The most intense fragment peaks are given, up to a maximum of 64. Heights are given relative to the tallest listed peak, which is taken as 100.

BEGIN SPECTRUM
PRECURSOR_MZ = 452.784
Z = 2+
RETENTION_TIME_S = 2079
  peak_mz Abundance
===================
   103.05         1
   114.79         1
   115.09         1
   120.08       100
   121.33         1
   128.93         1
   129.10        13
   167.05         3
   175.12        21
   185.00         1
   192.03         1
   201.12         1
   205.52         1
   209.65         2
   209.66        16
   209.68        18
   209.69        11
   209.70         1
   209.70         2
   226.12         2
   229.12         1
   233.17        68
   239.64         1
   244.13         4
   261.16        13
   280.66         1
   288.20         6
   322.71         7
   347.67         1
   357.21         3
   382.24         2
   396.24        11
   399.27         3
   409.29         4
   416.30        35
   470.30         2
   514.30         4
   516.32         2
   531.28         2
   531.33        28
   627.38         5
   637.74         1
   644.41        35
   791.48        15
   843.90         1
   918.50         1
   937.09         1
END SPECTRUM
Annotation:
immonium F: 120.08
y1: 175.12
internal LD-28: 201.12
internal LD: 229.12
a2: 233.17
internal DK: 244.13
b2: 261.16
y2: 288.20
y5(2+): 322.71
b6-17(2+): 357.21
y6(2+): 396.24
y3-17: 399.27
y3: 416.30
internal LDKL: 470.30
y4-17: 514.30
y4: 531.33
y5-17: 627.38
y5: 644.41
y6: 791.48
Possible peptides: {"LFLDKLR": "almost certain, 99%"}
Modifications: none; Chemical formula: C43H73N11O10; Calculated monoisotopic mass: 903.5542 Da; Share of listed intensity explained: 79%; Backbone bonds with an ion: 6 of 6

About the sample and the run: The sample was sourced from Macrostomum lignano. Recorded for this sample: strain: DV1. Peptides were produced with trypsin as the protease. Mass spectrometer: Q Exactive. Fragmentation method: HCD.